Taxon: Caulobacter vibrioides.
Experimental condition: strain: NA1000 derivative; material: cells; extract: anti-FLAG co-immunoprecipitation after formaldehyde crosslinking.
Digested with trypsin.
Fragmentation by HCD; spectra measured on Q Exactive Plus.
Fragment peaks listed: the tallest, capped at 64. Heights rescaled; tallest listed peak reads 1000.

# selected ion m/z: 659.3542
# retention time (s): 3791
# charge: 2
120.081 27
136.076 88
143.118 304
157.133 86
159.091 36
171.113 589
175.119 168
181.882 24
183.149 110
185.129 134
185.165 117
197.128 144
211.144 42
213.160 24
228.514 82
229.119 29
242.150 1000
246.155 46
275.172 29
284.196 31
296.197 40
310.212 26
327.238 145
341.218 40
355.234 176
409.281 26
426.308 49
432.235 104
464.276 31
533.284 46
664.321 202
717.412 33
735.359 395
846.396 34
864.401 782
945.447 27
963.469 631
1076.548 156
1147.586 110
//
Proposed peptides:
1. GLALVEAMTWAR, 0.99
Chemical formula: C59H96N16O16S; Matched intensity: 87%; Species: Caulobacter vibrioides; Neutral mass: 1316.694 Da; Stretches of unproven order: G1-L2
What each peak is: 143.118 a2+, 157.133 int LA-CO, 159.091 immonium W, 171.113 b2+, 175.119 y1+, 185.129 int LA, 185.165 int LV-CO, 213.160 int LV, 229.119 int VE, 242.150 b3+, 246.155 y2+, 284.196 int ALV, 327.238 a4+, 355.234 b4+, 432.235 y3+, 533.284 y4+, 664.321 y5+, 735.359 y6+, 846.396 y7-H2O+, 864.401 y7+, 963.469 y8+, 1076.548 y9+, 1147.586 y10+